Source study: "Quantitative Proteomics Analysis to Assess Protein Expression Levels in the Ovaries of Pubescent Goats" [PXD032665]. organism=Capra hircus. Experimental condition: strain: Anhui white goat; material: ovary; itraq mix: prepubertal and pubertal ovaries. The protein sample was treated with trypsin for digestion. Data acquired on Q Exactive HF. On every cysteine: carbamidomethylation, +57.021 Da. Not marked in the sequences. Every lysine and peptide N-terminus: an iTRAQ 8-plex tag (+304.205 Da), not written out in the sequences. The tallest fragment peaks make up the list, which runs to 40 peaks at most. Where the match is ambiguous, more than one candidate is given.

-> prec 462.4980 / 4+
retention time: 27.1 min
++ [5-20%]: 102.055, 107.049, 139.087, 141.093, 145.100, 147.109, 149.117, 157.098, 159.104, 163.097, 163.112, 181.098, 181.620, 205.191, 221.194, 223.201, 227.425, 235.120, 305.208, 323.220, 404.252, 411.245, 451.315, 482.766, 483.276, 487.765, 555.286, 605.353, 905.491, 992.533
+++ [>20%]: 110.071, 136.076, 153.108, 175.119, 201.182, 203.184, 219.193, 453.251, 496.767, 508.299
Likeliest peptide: RLESDSYSPPHVR
Reliability: confident, 98%
PTMs: only the fixed ones; Molecular formula: C73[13C]7H127N24[15N]O25; Calculated monoisotopic mass: 1845.9640 Da; Error: -0.6 ppm; Explained intensity: 52%; Observed mass: 1845.963 Da
Annotated peaks: 175.119 y1+ +R | 411.245 y3+ +HV | 508.299 y4+ +P | 605.353 y5+ +P | 905.491 b5+ | 453.251 b5++ | 992.533 b6+ +S | 496.767 b6++ | 487.765 b6-H2O++ | 235.120 int(PH) | 102.055 E immonium | 110.071 H immonium | 136.076 Y immonium